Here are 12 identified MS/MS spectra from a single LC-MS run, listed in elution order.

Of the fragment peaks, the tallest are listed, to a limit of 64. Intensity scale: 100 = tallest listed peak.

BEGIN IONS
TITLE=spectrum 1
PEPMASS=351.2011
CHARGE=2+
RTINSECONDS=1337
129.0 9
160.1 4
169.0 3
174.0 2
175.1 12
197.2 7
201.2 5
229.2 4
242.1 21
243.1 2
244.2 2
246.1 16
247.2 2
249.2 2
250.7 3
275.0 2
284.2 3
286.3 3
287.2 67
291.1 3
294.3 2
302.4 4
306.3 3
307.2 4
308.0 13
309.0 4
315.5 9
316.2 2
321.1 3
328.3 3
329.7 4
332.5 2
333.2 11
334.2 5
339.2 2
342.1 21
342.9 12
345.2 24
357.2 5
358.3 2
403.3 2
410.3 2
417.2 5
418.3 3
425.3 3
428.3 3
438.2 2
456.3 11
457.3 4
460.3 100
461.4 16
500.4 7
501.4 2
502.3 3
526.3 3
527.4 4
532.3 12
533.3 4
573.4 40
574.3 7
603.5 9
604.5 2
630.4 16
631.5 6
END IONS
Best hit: AGLDVAR
Match confidence: 0.90
Ions assigned: b2 (129.0), y1 (175.1), b3 (242.1), y2 (246.1), y5(2+) (287.2), prec-H2O(2+) (342.1), y3 (345.2), b4 (357.2), b5-H2O (438.2), b5 (456.3), b5 isotope (457.3), y4 (460.3), y4 isotope (461.4), b6 (527.4), y5 (573.4), y5 isotope (574.3), y6 (630.4), y6 isotope (631.5)

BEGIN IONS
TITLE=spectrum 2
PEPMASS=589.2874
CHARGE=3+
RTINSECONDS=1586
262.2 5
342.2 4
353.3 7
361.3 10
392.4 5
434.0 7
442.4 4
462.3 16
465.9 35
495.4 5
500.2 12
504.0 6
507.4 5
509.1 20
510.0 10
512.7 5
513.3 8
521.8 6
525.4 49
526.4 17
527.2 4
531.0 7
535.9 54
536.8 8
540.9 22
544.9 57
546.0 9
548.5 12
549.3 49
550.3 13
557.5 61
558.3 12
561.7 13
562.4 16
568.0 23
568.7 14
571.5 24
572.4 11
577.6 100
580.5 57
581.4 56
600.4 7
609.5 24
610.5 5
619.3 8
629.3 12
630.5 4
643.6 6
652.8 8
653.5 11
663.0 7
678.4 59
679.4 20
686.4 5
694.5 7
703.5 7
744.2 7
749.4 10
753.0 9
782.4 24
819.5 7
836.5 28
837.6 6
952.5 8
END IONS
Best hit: KLEAM[+15.9949]PPM[+15.9949]SAESTVSR
Match confidence: 0.99
Ions assigned: y2 (262.2), b3-H2O (353.3), y3 (361.3), b7(2+) (392.4), b4 (442.4), y4 (462.3), b8(2+) (465.9), b9-H2O(2+) (500.2), b9(2+) (509.1), b10-H2O(2+) (535.9), y10(2+) (540.9), b10(2+) (544.9), y5 (549.3), y5 isotope (550.3), b11(2+) (609.5), b12(2+) (652.8), y12(2+) (663.0), y6 (678.4), y6 isotope (679.4), b6 (686.4), b13(2+) (703.5), y7 (749.4), b14(2+) (753.0), y8 (836.5), y8 isotope (837.6)

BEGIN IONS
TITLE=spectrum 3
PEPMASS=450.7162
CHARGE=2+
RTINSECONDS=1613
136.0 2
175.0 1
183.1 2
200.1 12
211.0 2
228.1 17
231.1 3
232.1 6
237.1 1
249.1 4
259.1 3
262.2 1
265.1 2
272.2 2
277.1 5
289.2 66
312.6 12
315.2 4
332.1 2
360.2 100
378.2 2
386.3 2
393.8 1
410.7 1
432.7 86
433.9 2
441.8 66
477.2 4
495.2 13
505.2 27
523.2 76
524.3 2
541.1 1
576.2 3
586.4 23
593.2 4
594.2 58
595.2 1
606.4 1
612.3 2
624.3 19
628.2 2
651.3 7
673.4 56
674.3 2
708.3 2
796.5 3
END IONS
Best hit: EFTYAGGR
Match confidence: 0.99
Ions assigned: y2 (232.1), a2 (249.1), b2-H2O (259.1), b2 (277.1), y3 (289.2), y6(2+) (312.6), y4 (360.2), b3 (378.2), prec-H2O(2+) (441.8), y5-H2O (505.2), y5 (523.2), y5 isotope (524.3), b5-H2O (594.2), b5-H2O isotope (595.2), b5 (612.3), y6 (624.3), b6-H2O (651.3)

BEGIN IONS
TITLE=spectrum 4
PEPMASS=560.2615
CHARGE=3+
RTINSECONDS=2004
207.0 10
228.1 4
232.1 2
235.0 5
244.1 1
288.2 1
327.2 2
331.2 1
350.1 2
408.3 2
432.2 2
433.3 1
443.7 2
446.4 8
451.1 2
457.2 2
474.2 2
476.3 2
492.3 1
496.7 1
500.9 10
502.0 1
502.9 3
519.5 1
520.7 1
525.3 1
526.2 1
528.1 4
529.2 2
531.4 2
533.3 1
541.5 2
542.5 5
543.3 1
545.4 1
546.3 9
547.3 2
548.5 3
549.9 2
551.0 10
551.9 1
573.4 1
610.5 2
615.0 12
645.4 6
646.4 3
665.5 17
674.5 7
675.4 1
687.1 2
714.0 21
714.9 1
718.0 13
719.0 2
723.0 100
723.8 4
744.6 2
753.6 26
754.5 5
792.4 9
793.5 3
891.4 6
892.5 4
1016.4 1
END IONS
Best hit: SFDTIDNAPEERER
Match confidence: 0.99
Ions assigned: a2 (207.0), b2 (235.0), b3 (350.1), y6(2+) (408.3), b4 (451.1), y8(2+) (500.9), y10(2+) (615.0), y11(2+) (665.5), y12-H2O(2+) (714.0), y12(2+) (723.0)

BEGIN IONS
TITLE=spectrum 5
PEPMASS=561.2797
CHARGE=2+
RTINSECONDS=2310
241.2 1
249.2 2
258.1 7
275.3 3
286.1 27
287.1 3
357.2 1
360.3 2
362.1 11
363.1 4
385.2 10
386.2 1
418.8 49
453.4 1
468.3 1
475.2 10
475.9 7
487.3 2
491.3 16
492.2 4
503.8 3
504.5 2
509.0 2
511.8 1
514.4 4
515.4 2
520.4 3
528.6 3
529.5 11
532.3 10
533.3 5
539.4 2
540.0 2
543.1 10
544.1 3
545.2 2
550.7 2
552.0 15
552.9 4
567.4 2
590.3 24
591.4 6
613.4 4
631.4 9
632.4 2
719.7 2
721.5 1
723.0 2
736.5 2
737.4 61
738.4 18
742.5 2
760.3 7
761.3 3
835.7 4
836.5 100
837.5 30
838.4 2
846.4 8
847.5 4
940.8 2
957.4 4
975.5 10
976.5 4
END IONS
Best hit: DGIVM[+15.9949]VESGAK
Match confidence: 0.99
Ions assigned: y3 (275.3), b3 (286.1), y4 (362.1), b4 (385.2), b4 isotope (386.2), y8(2+) (418.8), y9(2+) (475.2), y5 (491.3), y5 isotope (492.2), y10(2+) (503.8), b5-H2O (514.4), b5-H2O isotope (515.4), b5 (532.3), b5 isotope (533.3), y6 (590.3), y6 isotope (591.4), b6-H2O (613.4), b6 (631.4), b6 isotope (632.4), y7 (737.4), y7 isotope (738.4), b7 (760.3), b7 isotope (761.3), y8 (836.5), y8 isotope (837.5), b10-H2O (957.4), b10 (975.5), b10 isotope (976.5)

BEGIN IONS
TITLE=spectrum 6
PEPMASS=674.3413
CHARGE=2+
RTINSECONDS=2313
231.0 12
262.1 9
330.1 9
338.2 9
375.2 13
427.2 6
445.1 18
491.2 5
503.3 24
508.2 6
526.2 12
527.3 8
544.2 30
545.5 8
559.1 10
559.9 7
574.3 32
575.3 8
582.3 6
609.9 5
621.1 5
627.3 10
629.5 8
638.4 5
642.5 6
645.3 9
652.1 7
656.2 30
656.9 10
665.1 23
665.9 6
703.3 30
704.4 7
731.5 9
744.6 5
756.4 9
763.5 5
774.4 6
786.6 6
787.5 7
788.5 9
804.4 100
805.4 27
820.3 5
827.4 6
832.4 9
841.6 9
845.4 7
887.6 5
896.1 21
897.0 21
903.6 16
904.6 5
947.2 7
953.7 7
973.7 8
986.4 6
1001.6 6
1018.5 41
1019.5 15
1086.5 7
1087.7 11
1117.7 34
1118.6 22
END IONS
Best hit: TEVDVTEAQLSR
Match confidence: 0.99
Ions assigned: b2 (231.0), y2 (262.1), b3 (330.1), y3 (375.2), b4-H2O (427.2), b4 (445.1), y4 (503.3), b5-H2O (526.2), b5 (544.2), y5 (574.3), y5 isotope (575.3), b6-H2O (627.3), b6 (645.3), prec-H2O(2+) (665.1), y6 (703.3), y6 isotope (704.4), b7-H2O (756.4), b7 (774.4), y7-NH3 (787.5), y7 (804.4), y7 isotope (805.4), b8-H2O (827.4), b8 (845.4), y8 (903.6), y8 isotope (904.6), y9-NH3 (1001.6), y9 (1018.5), y9 isotope (1019.5), b10 (1086.5), y10 (1117.7), y10 isotope (1118.6)

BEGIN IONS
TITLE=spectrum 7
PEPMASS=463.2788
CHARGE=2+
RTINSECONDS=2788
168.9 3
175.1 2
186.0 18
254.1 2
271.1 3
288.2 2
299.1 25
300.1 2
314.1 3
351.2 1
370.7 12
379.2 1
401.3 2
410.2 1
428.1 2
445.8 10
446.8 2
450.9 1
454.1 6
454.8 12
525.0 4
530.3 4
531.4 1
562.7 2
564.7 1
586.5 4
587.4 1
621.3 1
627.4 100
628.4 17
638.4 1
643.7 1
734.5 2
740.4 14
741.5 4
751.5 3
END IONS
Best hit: ANLPEIIR
Match confidence: 0.99
Ions assigned: b2-NH3 (168.9), y1 (175.1), b2 (186.0), y2 (288.2), b3 (299.1), y5(2+) (314.1), y6(2+) (370.7), y3 (401.3), y4 (530.3), y4 isotope (531.4), y5 (627.4), y5 isotope (628.4), y6 (740.4), y6 isotope (741.5), b7 (751.5)

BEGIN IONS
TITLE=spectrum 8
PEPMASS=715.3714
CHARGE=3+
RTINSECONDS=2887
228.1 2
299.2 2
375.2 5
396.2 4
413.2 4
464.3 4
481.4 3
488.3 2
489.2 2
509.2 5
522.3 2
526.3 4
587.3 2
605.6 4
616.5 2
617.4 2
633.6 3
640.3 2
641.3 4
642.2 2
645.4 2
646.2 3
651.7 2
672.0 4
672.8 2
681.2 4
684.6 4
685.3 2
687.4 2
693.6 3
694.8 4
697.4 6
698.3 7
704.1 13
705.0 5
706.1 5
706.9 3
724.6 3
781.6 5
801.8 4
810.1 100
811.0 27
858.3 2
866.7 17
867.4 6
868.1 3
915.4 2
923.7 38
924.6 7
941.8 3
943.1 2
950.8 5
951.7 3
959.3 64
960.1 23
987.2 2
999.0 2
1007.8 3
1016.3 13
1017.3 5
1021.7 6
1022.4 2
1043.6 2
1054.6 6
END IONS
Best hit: INANIGNSALSSNVDEELRK
Match confidence: 0.90
Ions assigned: b2 (228.1), b3 (299.2), b4-NH3 (396.2), b4 (413.2), b5-NH3 (509.2), b5 (526.3), y11(2+) (645.4), b7 (697.4), y13(2+) (724.6), y14(2+) (781.6), y15(2+) (810.1), y16(2+) (866.7), y17(2+) (923.7), y18(2+) (959.3), y19(2+) (1016.3)

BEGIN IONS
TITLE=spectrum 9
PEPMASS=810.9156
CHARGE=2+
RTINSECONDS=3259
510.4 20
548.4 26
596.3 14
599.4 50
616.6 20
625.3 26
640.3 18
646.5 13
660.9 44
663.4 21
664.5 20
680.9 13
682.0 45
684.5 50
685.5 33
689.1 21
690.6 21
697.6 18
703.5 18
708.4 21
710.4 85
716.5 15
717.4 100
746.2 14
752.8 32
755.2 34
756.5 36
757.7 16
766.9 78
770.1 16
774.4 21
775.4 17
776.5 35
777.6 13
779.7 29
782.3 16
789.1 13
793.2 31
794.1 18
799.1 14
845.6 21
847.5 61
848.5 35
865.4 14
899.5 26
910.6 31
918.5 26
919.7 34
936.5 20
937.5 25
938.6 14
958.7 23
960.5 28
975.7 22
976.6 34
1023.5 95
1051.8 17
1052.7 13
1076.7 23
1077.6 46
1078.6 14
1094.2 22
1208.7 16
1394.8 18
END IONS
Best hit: LIDATM[+15.9949]IAIDGTENK
Match confidence: 0.99
Ions assigned: y5 (548.4), y6 (663.4), b7-H2O (756.5), b7 (774.4), y7 (776.5), y7 isotope (777.6), b8 (845.6), y8 (847.5), y8 isotope (848.5), b9 (958.7), y9 (960.5), y11 (1208.7), y13 (1394.8)

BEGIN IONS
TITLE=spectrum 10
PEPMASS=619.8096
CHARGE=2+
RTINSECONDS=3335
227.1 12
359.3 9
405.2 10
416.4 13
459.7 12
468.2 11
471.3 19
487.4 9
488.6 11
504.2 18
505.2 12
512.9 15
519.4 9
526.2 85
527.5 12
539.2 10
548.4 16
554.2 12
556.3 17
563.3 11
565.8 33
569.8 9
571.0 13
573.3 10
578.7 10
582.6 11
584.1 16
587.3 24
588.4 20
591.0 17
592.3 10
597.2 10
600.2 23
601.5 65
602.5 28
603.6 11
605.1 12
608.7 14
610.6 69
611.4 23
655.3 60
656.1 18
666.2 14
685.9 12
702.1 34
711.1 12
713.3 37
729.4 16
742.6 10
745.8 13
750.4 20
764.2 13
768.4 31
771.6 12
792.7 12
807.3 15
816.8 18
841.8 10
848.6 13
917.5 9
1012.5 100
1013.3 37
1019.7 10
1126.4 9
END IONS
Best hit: IIDELEGM[+15.9949]FR
Match confidence: 0.99
Ions assigned: b2 (227.1), b4 (471.3), y4 (526.2), a5 (556.3), y9(2+) (563.3), prec-H2O(2+) (610.6), y5 (655.3), y5 isotope (656.1), b6 (713.3), y6 (768.4), b8 (917.5), y8 (1012.5), y8 isotope (1013.3)

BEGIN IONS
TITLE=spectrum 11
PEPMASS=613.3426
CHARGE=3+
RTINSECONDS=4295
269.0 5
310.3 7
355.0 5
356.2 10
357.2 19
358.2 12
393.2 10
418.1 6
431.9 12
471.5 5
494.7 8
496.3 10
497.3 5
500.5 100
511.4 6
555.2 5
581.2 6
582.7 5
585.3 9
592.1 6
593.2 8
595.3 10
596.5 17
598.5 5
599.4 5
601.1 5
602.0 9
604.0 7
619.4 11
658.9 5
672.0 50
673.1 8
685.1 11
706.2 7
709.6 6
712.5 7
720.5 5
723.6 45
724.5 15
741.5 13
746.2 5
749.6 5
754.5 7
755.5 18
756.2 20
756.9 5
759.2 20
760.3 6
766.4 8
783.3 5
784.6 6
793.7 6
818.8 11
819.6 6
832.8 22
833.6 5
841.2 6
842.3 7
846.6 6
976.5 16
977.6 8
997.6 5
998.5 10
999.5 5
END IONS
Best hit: [-17.0265]-QIDRPIRPLFPEAFR
Match confidence: 0.95
Ions assigned: y3 (393.2), b7(2+) (431.9), b4 (496.3), y12(3+) (500.5), b5 (593.2), y5 (619.4), b11(2+) (658.9), y11(2+) (672.0), b12(2+) (723.6), b13(2+) (759.2), y6 (766.4), b14(2+) (832.8), y8 (976.5), y8 isotope (977.6)

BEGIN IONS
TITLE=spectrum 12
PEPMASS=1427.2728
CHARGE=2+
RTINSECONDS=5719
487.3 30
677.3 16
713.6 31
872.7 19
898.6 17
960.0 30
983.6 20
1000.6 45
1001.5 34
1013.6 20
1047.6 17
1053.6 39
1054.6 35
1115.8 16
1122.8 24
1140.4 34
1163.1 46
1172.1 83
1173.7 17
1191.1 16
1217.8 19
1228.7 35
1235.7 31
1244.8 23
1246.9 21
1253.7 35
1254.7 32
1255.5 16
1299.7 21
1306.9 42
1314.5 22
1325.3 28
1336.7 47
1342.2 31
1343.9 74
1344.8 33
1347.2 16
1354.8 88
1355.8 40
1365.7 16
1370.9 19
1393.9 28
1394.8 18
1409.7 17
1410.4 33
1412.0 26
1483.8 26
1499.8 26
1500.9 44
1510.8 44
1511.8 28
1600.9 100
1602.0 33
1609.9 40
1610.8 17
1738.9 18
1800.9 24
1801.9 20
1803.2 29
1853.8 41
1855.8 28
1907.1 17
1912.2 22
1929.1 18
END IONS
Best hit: IEGVLHEFQSITGVVEDATDIILNLK
Match confidence: 0.99
Ions assigned: y4 (487.3), y6 (713.6), y9-NH3 (983.6), y9 (1000.6), y9 isotope (1001.5), b19(2+) (1013.6), b9 (1053.6), y10 (1115.8), b10 (1140.4), y21(2+) (1172.1), b11-H2O (1235.7), y11 (1244.8), b11 (1253.7), b11 isotope (1254.7), b12-H2O (1336.7), y12 (1343.9), y12 isotope (1344.8), b12 (1354.8), b12 isotope (1355.8), y25(2+) (1370.9), b13-H2O (1393.9), b13-H2O isotope (1394.8), y14 (1499.8), b14 (1510.8), b14 isotope (1511.8), y15 (1600.9), y15 isotope (1602.0), b15 (1609.9), b15 isotope (1610.8), b16 (1738.9), y17 (1800.9), y17 isotope (1801.9), b17 (1853.8), b18-H2O (1907.1), y18 (1929.1)

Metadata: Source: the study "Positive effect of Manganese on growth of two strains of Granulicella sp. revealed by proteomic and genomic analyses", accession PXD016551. Sample origin: Granulicella sp. The study tests how manganese, the trace element that best enhanced growth, changes the cytosolic proteome of two Acidobacteria strains (Granulicella sp. 5B5 and WH15) isolated from decaying wood. Cultures grown in PSYL5 medium with MnCl2 or without trace elements were harvested at day 4 in triplicate, and protein lanes were cut into gel slices for LC-MS/MS. Conditions of this sample: strain: 5B5; genome: CP046444; material: cells (cytosolic protein extract); time: day 4 of growth; medium: PSYL5 medium. Cleavage enzyme: trypsin. The fragmentation method was CID, and the measurements were made on LTQ Orbitrap Velos. Expect fragment mass errors of up to 0.5 m/z.